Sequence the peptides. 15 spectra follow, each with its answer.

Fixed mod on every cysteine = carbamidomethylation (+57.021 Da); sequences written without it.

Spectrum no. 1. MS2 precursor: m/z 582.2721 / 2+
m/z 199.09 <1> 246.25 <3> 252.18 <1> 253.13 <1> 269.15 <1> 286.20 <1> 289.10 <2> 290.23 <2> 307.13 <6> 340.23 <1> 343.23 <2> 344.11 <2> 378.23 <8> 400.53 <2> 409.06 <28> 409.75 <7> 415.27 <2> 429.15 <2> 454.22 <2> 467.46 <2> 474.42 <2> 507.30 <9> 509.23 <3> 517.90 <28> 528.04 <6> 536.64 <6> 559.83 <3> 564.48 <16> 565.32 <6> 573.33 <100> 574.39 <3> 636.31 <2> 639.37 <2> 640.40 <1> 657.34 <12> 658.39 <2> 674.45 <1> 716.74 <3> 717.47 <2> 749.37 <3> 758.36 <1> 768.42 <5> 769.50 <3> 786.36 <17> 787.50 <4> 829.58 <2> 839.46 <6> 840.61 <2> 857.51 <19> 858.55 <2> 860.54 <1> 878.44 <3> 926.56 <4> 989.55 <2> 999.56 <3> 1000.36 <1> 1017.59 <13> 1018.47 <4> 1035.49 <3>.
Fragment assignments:
- 573.33: p-H2O²⁺
- 517.90: y8²⁺
- 857.51: b7
- 786.36: b6
- 1017.59: b8 or y8-NH3
- 657.34: b5
- 507.30: y4
- 378.23: y3
- 307.13: y2
- 839.46: b7-H2O
- 768.42: b6-H2O
- 787.50: b6+i
- 749.37: y6
- 878.44: y7
- 999.56: b8-H2O
- 639.37: b5-H2O
- 636.31: y5
- 289.10: y2-H2O
- 658.39: b5+i
- 858.55: b7+i
- 415.27: b3
- 840.61: b7-H2O+i
- 286.20: b2
- 269.15: b2-NH3
Match: ERELEEACK - 0.99
Calculated monoisotopic mass: 1162.5288 Da
Observed mass: 1162.530 Da

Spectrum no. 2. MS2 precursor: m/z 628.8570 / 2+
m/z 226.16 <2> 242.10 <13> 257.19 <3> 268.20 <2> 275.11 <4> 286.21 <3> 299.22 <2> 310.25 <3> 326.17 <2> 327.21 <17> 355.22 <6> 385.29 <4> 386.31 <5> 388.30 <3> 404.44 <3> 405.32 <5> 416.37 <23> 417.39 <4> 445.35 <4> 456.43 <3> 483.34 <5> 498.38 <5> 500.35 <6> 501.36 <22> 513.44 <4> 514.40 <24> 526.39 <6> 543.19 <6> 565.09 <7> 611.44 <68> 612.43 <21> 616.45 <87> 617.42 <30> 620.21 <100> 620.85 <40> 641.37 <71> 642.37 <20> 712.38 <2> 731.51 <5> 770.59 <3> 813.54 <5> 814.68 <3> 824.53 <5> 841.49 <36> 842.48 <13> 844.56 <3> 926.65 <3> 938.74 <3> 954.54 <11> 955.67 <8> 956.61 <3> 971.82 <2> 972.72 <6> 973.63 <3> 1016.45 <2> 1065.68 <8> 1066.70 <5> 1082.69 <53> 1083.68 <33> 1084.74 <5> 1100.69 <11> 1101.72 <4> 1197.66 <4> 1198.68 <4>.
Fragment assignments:
- 620.21: p-H2O²⁺
- 616.45: y5
- 641.37: b5
- 1082.69: b9
- 841.49: b7
- 1083.68: b9+i
- 617.42: y5+i
- 416.37: y3
- 642.37: b5+i
- 842.48: b7+i
- 954.54: b8
- 1100.69: y9
- 1065.68: b9-NH3
- 526.39: b4
- 972.72: y8
- 824.53: b7-NH3
- 498.38: a4
- 1066.70: b9-NH3+i
- 731.51: y6
- 1101.72: y9+i
- 385.29: a3
- 417.39: y3+i
- 286.21: y2-NH3
- 844.56: y7
- 973.63: y8+i
- 257.19: a2
- 268.20: b2-NH3
- 712.38: b6
Match: RQQIDAEIKR - 0.99
Calculated monoisotopic mass: 1255.6997 Da
Observed mass: 1255.699 Da

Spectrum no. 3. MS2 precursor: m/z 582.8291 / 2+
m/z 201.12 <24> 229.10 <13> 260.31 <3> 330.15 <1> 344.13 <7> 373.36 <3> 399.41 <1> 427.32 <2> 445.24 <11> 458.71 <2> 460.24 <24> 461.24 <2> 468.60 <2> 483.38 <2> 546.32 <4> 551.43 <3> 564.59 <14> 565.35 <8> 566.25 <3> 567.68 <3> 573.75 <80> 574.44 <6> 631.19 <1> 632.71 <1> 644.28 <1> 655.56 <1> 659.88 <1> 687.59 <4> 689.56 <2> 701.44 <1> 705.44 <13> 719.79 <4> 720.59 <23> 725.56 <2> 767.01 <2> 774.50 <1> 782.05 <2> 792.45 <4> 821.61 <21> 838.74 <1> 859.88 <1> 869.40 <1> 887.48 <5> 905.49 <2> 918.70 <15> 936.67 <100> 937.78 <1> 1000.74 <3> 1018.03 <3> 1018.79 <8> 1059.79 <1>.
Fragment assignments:
- 936.67: y8
- 573.75: p-H2O²⁺
- 460.24: y4 or y8-H2O²⁺
- 201.12: a2
- 720.59: y6
- 821.61: y7
- 918.70: y8-H2O
- 229.10: b2
- 705.44: b6
- 445.24: b4
- 1018.79: b9
- 344.13: b3
- 887.48: b8-H2O
- 792.45: b7
- 373.36: y3
- 1000.74: b9-H2O
- 260.31: y2
- 937.78: y8+i
Match: DIDTFISLLK - 0.99
Calculated monoisotopic mass: 1163.6438 Da
Observed mass: 1163.644 Da

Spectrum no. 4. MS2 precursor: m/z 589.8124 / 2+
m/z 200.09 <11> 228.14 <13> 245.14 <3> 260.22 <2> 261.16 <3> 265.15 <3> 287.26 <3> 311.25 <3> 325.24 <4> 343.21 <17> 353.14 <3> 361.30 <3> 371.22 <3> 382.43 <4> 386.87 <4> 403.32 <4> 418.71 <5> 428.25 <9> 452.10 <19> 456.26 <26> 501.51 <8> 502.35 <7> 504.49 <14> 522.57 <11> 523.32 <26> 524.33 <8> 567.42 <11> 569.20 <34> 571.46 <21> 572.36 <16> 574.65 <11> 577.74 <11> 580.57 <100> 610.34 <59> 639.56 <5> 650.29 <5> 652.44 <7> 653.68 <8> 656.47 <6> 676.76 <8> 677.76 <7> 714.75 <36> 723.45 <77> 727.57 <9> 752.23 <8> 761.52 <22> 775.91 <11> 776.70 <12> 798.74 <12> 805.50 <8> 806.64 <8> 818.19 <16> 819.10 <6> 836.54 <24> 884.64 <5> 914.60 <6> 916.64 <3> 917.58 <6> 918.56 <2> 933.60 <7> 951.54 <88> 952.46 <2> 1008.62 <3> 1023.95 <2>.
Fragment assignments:
- 580.57: p-H2O²⁺
- 951.54: y8
- 723.45: y6
- 610.34: y5
- 569.20: b5
- 456.26: b4
- 523.32: y4
- 836.54: y7
- 343.21: b3
- 228.14: b2
- 200.09: a2
- 428.25: a4
- 727.57: b7
- 524.33: y4+i
- 933.60: y8-H2O
- 656.47: b6
- 325.24: b3-H2O
- 952.46: y8+i
Match: NIDILSANYR - 0.99
Calculated monoisotopic mass: 1177.6091 Da
Observed mass: 1177.610 Da

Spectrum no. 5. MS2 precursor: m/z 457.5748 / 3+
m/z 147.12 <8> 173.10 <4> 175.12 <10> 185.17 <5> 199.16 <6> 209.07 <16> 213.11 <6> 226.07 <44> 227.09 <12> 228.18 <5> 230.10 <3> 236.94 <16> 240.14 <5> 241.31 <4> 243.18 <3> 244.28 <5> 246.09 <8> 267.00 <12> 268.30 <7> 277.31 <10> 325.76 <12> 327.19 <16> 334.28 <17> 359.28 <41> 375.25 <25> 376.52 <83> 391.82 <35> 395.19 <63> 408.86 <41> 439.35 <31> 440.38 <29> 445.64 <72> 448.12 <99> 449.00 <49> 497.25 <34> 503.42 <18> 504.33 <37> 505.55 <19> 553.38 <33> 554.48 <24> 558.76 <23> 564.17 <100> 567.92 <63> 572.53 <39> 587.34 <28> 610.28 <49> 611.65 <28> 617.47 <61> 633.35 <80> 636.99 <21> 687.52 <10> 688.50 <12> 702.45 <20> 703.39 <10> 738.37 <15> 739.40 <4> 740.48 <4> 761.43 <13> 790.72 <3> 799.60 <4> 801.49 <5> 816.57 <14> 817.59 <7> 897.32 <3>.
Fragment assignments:
- 633.35: y5
- 567.92: y9²⁺
- 617.47: y10²⁺
- 610.28: b5
- 504.33: y4
- 497.25: b4
- 375.25: y3
- 503.42: y8²⁺
- 209.07: a2
- 738.37: b6
- 761.43: y6
- 175.12: y1
- 739.40: b6+i
Match: HVEMLKEESIR - 0.99
Calculated monoisotopic mass: 1369.7024 Da
Observed mass: 1369.703 Da

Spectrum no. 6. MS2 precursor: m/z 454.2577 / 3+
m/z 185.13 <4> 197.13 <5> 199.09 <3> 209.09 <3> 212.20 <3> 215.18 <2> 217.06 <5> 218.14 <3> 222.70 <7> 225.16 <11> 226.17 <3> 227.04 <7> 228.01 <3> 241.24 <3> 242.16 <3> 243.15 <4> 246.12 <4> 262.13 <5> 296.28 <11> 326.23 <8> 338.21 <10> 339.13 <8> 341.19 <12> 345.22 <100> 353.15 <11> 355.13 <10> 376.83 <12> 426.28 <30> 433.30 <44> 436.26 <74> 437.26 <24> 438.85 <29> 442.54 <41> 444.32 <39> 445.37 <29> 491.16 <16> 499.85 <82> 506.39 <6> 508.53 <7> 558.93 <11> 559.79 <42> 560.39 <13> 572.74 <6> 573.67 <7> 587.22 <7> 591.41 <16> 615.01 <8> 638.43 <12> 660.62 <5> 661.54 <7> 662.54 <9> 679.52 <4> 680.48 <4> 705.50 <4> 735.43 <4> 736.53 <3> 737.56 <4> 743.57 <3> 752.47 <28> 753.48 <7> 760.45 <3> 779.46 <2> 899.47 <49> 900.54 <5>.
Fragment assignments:
- 345.22: y3
- 499.85: b9-H2O²⁺
- 899.47: b8-H2O
- 559.79: y10²⁺
- 444.32: y4
- 426.28: y4-H2O
- 752.47: b7-H2O
- 591.41: y5
- 638.43: b6-H2O
- 376.83: b7-H2O²⁺
- 225.16: b2-H2O
- 296.28: y5²⁺
- 353.15: y6²⁺
- 753.48: b7-H2O+i
- 900.54: b8-H2O+i
- 243.15: b2
- 705.50: y6
- 215.18: a2
Match: ELGDKINFVGIR - 0.90
Calculated monoisotopic mass: 1359.7510 Da
Observed mass: 1359.751 Da

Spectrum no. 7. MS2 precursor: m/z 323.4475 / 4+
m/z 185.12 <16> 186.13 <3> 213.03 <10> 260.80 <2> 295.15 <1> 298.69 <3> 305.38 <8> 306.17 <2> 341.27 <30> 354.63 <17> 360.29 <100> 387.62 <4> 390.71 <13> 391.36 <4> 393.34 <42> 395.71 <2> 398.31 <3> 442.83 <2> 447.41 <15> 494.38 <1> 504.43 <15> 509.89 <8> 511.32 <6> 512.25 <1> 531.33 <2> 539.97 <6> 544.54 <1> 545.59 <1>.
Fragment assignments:
- 360.29: y9³⁺
- 393.34: y10³⁺
- 341.27: y5²⁺
- 185.12: a2
- 447.41: y7²⁺
- 504.43: y8²⁺
- 390.71: y6²⁺
- 213.03: b2
- 511.32: b5
- 539.97: y9²⁺
- 398.31: b4
- 298.69: y7³⁺
- 512.25: b5+i
Match: LVANLVHHFLK - 0.99
Calculated monoisotopic mass: 1289.7608 Da
Observed mass: 1289.761 Da

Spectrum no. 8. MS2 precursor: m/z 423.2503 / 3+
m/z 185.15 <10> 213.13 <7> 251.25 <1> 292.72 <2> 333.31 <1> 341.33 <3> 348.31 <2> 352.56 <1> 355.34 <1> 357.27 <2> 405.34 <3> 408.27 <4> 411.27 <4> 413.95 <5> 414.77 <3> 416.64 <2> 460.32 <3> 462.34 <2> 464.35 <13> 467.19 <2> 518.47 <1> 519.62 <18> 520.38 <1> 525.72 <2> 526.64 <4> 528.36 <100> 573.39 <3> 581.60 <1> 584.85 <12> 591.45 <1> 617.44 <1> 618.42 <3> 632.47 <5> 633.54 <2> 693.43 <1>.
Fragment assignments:
- 528.36: y10²⁺
- 519.62: y10-H2O²⁺ or y10-NH3²⁺
- 464.35: b5-H2O
- 584.85: y11²⁺
- 185.15: a2
- 213.13: b2
- 405.34: b8²⁺
- 357.27: a4
Match: VIATPVDLNAVR - 0.90
Calculated monoisotopic mass: 1266.7296 Da
Observed mass: 1266.729 Da

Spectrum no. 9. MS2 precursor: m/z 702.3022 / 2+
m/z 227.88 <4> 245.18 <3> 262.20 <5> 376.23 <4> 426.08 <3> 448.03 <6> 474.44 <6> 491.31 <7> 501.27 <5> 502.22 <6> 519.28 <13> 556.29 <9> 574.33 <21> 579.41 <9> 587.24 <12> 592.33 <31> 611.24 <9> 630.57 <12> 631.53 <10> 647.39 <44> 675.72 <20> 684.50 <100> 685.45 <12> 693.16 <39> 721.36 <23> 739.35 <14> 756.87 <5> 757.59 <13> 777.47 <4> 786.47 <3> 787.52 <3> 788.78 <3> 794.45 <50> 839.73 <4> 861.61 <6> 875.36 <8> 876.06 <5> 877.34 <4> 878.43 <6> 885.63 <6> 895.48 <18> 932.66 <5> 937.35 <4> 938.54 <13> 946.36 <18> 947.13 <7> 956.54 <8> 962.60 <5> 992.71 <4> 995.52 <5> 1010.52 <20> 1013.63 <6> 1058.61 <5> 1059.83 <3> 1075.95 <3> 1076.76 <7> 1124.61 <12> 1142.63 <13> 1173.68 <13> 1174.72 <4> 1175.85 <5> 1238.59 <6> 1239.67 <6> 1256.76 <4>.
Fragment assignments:
- 794.45: y7
- 647.39: y6
- 693.16: p-H2O²⁺
- 592.33: b5-H2O
- 1010.52: y9
- 895.48: y8
- 739.35: b6-H2O
- 938.54: b8-H2O
- 1173.68: y10
- 519.28: y5
- 1142.63: b10
- 1124.61: b10-H2O
- 587.24: y10²⁺
- 956.54: b8
- 491.31: b4-H2O
- 502.22: y5-NH3
- 1013.63: b9
- 1239.67: b11-NH3
- 878.43: y8-NH3
- 1238.59: b11-H2O
- 885.63: b7
- 995.52: b9-H2O
- 262.20: y2
- 501.27: y5-H2O
- 376.23: b3-H2O
- 1174.72: y10+i
- 777.47: y7-NH3
- 245.18: y2-NH3
Match: ETYDTFKAGENE - 0.99
Calculated monoisotopic mass: 1402.5889 Da
Observed mass: 1402.590 Da

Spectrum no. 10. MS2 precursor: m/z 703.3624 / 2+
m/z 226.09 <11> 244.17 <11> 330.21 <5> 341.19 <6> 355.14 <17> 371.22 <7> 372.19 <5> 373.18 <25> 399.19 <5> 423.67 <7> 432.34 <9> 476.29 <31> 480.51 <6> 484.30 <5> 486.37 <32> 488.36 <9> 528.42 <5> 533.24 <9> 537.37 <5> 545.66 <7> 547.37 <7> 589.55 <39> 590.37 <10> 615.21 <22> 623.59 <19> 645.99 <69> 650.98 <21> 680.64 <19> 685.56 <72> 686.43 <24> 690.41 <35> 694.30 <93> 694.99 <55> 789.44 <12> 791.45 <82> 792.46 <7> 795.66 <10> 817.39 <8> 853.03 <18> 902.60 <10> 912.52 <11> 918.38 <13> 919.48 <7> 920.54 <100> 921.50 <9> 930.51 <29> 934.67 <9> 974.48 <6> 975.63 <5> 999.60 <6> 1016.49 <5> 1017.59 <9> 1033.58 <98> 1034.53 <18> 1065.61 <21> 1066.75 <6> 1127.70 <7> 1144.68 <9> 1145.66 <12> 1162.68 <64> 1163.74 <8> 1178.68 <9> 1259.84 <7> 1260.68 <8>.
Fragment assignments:
- 920.54: y8
- 1033.58: y9
- 694.30: p-H2O²⁺
- 791.45: y7
- 645.99: y11²⁺
- 1162.68: y10
- 589.55: y5
- 690.41: y6
- 486.37: b4
- 476.29: y4
- 930.51: b8
- 373.18: b3
- 615.21: b5
- 1034.53: y9+i
- 355.14: b3-H2O
- 789.44: a7
- 1145.66: b10
- 912.52: b8-H2O
- 226.09: b2-H2O
- 244.17: b2
- 590.37: y5+i
- 1144.68: y10-H2O
- 1017.59: b9
- 921.50: y8+i
- 1163.74: y10+i
- 817.39: b7
- 792.46: y7+i
- 371.22: y3-H2O
- 1127.70: b10-H2O
- 1259.84: b11
- 999.60: b9-H2O
- 1016.49: y9-NH3
Match: DKEIETTLSQNK - 0.99
Calculated monoisotopic mass: 1404.7096 Da
Observed mass: 1404.710 Da

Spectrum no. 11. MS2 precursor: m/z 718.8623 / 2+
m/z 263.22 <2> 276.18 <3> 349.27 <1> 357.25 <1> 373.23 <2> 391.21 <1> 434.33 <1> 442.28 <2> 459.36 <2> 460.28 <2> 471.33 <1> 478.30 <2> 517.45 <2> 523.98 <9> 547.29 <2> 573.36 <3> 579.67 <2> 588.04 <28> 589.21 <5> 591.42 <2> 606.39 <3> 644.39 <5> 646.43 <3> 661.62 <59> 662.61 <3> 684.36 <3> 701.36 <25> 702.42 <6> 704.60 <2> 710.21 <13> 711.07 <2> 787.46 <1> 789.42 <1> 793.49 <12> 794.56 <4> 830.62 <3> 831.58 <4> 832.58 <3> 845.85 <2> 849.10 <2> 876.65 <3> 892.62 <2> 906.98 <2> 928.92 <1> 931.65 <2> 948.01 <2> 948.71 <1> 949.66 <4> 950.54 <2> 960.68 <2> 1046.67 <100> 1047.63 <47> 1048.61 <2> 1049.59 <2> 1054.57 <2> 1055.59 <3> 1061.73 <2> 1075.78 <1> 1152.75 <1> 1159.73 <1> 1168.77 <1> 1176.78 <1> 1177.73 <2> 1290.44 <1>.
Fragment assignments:
- 1046.67: y9
- 661.62: y11²⁺
- 1047.63: y9+i
- 588.04: y10²⁺
- 710.21: p-H2O²⁺
- 793.49: y6
- 523.98: y9²⁺
- 644.39: b6
- 794.56: y6+i
- 949.66: y8
- 646.43: y5
- 263.22: b2
- 373.23: b3-H2O
- 460.28: a4
- 950.54: y8+i
Match: DFKPGVFEENVR - 0.99
Calculated monoisotopic mass: 1435.7096 Da
Observed mass: 1435.710 Da

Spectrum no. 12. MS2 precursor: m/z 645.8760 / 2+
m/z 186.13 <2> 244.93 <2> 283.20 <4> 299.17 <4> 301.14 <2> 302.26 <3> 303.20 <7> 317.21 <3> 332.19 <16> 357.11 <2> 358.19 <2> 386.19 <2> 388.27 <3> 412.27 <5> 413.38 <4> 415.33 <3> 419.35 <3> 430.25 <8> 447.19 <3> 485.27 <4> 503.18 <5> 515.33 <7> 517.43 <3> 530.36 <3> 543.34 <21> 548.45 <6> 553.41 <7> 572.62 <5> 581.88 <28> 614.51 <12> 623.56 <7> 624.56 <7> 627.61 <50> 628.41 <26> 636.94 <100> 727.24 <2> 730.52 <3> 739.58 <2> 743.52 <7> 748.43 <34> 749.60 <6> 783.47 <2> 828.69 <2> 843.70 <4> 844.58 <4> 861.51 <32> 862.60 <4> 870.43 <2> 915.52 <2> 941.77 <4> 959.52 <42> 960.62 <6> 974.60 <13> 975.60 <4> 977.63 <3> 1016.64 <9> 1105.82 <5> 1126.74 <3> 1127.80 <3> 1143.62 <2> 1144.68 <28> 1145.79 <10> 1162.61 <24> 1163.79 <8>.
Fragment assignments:
- 636.94: p-H2O²⁺
- 959.52: b9
- 748.43: y7
- 861.51: y8
- 1144.68: b11
- 581.88: y11²⁺
- 1162.61: y11
- 543.34: b5
- 332.19: y3
- 974.60: y9
- 614.51: a6
- 1145.79: b11+i
- 1016.64: b10
- 430.25: b4
- 1163.79: y11+i
- 743.52: b7
- 553.41: y10²⁺
- 515.33: a5
- 548.45: y5
- 749.60: y7+i
- 960.62: b9+i
- 412.27: b4-H2O
- 299.17: b3-H2O
- 862.60: y8+i
- 975.60: y9+i
- 530.36: y5-H2O
- 447.19: y4
- 317.21: b3
- 1126.74: b11-H2O
- 186.13: b2
Match: KGMLLVTTDGKK - 0.99
Calculated monoisotopic mass: 1289.7377 Da
Observed mass: 1289.737 Da

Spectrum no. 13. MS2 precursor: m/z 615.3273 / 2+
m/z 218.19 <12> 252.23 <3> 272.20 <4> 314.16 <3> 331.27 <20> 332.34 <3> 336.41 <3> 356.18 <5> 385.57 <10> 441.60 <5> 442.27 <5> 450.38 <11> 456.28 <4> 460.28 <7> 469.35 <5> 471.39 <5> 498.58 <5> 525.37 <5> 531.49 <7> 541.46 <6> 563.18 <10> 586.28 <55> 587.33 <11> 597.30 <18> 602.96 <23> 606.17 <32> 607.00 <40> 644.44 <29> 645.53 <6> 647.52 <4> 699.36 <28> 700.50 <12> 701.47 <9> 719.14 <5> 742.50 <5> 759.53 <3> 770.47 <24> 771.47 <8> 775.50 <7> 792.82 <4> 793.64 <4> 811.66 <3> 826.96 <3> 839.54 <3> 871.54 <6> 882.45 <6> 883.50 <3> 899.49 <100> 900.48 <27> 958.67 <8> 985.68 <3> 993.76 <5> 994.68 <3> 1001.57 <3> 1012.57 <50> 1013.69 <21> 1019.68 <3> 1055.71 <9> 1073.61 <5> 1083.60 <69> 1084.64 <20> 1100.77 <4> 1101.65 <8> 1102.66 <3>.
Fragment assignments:
- 899.49: b8
- 1083.60: b10
- 586.28: b5
- 1012.57: b9
- 606.17: p-H2O²⁺
- 644.44: y6
- 699.36: b6
- 900.48: b8+i
- 770.47: b7
- 1013.69: b9+i
- 1084.64: b10+i
- 331.27: y3
- 218.19: y2
- 700.50: b6+i
- 587.33: b5+i
- 450.38: b8²⁺
- 958.67: y9
- 771.47: b7+i
- 460.28: y4
- 531.49: y5
- 645.53: y6+i
- 882.45: b8-NH3
- 442.27: y4-H2O
- 1073.61: y10
- 272.20: b2
- 883.50: b8-NH3+i
- 759.53: y7
Match: RDAQDIAELAK - 0.99
Calculated monoisotopic mass: 1228.6412 Da
Observed mass: 1228.640 Da

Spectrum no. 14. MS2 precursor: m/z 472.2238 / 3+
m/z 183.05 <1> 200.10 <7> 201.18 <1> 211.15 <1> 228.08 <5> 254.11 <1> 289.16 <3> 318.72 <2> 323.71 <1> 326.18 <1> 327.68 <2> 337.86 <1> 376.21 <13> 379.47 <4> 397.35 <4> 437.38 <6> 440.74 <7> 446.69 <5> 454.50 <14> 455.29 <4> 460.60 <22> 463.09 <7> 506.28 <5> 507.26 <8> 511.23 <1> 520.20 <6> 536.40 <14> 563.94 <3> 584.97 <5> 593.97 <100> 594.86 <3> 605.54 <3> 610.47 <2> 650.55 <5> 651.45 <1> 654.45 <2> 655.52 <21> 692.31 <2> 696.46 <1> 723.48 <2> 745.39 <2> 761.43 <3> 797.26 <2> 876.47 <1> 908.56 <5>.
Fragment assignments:
- 454.50: b7²⁺
- 376.21: y4
- 507.26: y5
- 520.20: b8²⁺
- 908.56: b7
- 289.16: y3
- 563.94: b9²⁺
- 761.43: b6
- 327.68: y6²⁺
- 318.72: y6-H2O²⁺
Match: YPHVTYFMSGGR - 0.90
Calculated monoisotopic mass: 1413.6500 Da
Observed mass: 1413.650 Da

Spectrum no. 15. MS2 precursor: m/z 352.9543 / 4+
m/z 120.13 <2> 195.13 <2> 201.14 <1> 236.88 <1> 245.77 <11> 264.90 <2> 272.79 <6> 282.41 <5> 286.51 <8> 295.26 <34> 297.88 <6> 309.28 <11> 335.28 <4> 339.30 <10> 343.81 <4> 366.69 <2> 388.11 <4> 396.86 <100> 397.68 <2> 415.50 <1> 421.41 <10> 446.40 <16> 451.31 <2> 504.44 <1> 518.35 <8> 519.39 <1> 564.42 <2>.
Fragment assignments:
- 396.86: y6²⁺
- 446.40: y7²⁺
- 309.28: b5²⁺
- 421.41: y10³⁺
- 339.30: y5²⁺
- 518.35: b4
- 264.90: y6³⁺
- 564.42: y4
- 519.39: b4+i
Match: FKELVDLFNKR - 0.99
Calculated monoisotopic mass: 1407.7874 Da
Observed mass: 1407.788 Da

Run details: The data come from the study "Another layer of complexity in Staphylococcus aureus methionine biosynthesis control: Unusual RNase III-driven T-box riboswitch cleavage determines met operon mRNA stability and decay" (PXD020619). The origin of the sample is Staphylococcus aureus subsp. aureus str. Newman. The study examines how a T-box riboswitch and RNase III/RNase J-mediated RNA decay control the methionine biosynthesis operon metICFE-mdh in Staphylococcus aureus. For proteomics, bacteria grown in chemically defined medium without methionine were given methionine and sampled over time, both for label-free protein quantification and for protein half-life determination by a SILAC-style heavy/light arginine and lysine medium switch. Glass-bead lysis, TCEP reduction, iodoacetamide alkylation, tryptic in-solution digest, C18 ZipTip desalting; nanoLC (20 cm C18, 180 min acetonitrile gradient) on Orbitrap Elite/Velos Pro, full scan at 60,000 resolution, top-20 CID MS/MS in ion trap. Digestion enzyme: trypsin. Fragment tolerance: 0.5 m/z.